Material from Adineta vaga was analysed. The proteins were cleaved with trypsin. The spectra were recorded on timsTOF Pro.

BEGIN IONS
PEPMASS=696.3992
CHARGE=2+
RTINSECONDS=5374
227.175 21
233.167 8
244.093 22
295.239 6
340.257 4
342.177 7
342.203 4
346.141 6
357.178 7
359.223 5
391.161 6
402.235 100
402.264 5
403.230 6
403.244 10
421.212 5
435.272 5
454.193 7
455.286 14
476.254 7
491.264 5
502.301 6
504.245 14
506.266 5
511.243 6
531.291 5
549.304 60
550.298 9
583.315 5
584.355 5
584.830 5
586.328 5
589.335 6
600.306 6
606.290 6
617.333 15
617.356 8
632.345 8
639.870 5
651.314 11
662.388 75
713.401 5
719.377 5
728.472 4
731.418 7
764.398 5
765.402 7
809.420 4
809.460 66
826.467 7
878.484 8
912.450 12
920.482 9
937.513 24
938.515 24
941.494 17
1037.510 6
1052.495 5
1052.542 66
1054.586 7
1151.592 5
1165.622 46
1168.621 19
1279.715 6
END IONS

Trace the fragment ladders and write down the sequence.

The precursor, m/z 696.3992 with charge state 2+, has neutral mass 1390.784 Da.

In the y series, reading runs from the C-terminus and begins at water plus a proton (19.018):
y? 402.235: +383.217 = an unassigned stretch
y? 549.304: +147.069 = F
y? 662.388: +113.084 = L/I
y? 809.460: +147.072 = F
y? 937.513: +128.053 = Q
y? 1052.542: +115.029 = D
y? 1165.622: +113.080 = L/I
Remaining mass between the last y ion and MH+: 226.17 = maybe L/I + L/I

Beginning at a proton (1.007), read the b ions from the N-terminus:
b2 227.175: +226.168 = maybe L/I + L/I
b3 340.257: +113.082 = L/I
b4 455.286: +115.029 = D

From these steps alone: (226.168 Da)LDQFLF(383.217 Da). Read L as L or I.

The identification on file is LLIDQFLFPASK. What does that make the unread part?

226.168: LL, 226.168 by calculation
383.217: PASK, 383.217 by calculation
Calculated mass 1390.786 Da; observed 1390.784 Da.

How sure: 99%
Fragment ions: [(402.235, "y4"), (662.388, "y6"), (1052.542, "y9"), (809.460, "y7"), (549.304, "y5"), (1165.622, "y10"), (938.515, "y8 isotope"), (937.513, "y8"), (244.093, "internal DQ"), (227.175, "b2"), (455.286, "b4"), (504.245, "internal IDQF"), (920.482, "y8-NH3"), (826.467, "b7-NH3"), (357.178, "internal IDQ"), (391.161, "internal DQF"), (531.291, "y5-H2O"), (583.315, "y10 2+"), (340.257, "b3"), (342.203, "internal LID")]